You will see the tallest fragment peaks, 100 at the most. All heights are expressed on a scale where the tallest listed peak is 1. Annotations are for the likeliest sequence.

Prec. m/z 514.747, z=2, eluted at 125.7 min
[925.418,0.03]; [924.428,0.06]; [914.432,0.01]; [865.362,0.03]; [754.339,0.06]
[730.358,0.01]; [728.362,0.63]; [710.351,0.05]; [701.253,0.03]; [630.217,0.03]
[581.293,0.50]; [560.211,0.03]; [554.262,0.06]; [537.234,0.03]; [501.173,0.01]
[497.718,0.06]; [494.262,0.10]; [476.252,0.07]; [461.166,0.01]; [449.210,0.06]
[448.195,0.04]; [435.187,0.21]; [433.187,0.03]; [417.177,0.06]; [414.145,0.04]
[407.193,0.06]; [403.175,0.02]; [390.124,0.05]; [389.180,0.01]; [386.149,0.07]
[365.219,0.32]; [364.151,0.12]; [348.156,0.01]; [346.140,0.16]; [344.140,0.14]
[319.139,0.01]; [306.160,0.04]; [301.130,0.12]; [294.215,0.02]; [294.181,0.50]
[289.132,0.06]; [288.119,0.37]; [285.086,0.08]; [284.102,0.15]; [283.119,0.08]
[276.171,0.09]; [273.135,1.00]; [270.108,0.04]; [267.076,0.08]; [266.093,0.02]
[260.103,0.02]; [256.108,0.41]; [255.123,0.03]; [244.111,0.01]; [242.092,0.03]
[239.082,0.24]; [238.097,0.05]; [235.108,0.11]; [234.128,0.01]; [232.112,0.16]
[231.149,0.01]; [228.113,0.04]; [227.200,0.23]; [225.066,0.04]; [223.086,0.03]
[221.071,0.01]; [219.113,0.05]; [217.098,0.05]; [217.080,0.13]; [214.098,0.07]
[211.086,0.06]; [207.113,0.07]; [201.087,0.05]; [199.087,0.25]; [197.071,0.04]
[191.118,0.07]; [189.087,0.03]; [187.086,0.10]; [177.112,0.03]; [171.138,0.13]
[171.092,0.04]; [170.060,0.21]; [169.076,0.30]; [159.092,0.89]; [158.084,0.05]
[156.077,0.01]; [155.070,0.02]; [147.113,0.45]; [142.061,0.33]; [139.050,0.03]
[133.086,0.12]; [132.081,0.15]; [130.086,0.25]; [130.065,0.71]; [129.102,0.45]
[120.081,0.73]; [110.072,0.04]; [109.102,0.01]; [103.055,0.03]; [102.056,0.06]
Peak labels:
immonium E 102.056
immonium F 120.081
y1-H2O 129.102
y1-NH3 130.086
y1 147.113
immonium W 159.092
internal-SE-CO 189.087
internal-AF-CO 191.118
internal-EA 201.087
internal-FS-CO 207.113
internal-SE 217.080
internal-FS-H2O 217.098
internal-AF 219.113
internal-FS 235.108
internal-SEA-H2O 270.108
a2 273.135
y2-H2O 276.171
b2-H2O 283.119
b2-NH3 284.102
internal-SEA 288.119
y2 294.181
b2 301.130
internal-FSE-H2O 346.140
internal-EAF 348.156
internal-FSE 364.151
y3 365.219
internal-FSEA 435.187
b3 448.195
y7-NH3++ 449.210
y4-H2O 476.252
y4 494.262
y5 581.293
y6-H2O 710.351
y6 728.362
Proposed sequence: NWFSEAFK
Assignment confidence: near certain
Mods: none
Explained intensity: 60%
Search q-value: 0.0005
From protein: Apolipoprotein C-I (APOC1, P56595)
Species: Canis lupus
Measured neutral mass: 1027.479 Da

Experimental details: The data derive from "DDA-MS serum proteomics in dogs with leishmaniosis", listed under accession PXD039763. The sample was taken from Canis lupus familiaris. Sample details: material: serum; extract: SCX elution 100 mM NH4HCO3. Digestion was done with trypsin. Note that the instrument was Q Exactive.